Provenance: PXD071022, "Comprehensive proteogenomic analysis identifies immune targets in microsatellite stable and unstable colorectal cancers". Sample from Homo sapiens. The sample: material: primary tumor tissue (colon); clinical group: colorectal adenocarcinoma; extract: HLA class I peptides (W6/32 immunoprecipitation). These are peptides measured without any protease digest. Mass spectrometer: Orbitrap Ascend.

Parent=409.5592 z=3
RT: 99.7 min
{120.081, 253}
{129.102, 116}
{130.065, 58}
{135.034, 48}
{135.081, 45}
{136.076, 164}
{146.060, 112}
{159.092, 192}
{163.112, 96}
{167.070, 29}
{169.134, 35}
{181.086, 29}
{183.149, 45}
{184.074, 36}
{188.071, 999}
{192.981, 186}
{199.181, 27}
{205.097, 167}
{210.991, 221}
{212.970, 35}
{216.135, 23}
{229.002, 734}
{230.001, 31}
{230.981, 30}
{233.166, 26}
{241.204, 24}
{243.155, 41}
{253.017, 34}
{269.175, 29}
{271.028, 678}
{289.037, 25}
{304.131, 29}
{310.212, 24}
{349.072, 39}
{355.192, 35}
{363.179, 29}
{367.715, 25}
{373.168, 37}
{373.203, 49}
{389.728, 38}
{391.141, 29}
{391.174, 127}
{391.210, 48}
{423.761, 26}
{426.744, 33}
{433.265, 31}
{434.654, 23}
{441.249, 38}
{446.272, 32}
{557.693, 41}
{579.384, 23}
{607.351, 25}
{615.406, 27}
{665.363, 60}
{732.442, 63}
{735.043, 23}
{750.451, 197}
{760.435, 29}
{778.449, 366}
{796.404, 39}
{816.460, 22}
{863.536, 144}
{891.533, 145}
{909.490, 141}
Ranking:
* KSKSSFLIMW - 0.99
Modifications: none; Calculated monoisotopic mass: 1225.6529 Da; Precursor mass error: +2.3 ppm; Explained intensity: 26%; Backbone bonds with an ion: 6 of 9; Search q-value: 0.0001; Protein: Vacuolar protein-sorting-associated protein 25 (VPS25, Q9BRG1); Protein's organism: Homo sapiens; Measured neutral mass: 1225.656 Da; Order not shown by the fragments: K1-S2, K3-S4, S5-F6
Assigned peaks: 205.097 (y1), 796.404 (y6), 216.135 (b2), 665.363 (b6), 778.449 (b7), 389.728 (b7++), 891.533 (b8), 446.272 (b8++), 760.435 (b7-H2O), 750.451 (a7), 863.536 (a8), 120.081 (immonium F), 159.092 (immonium W)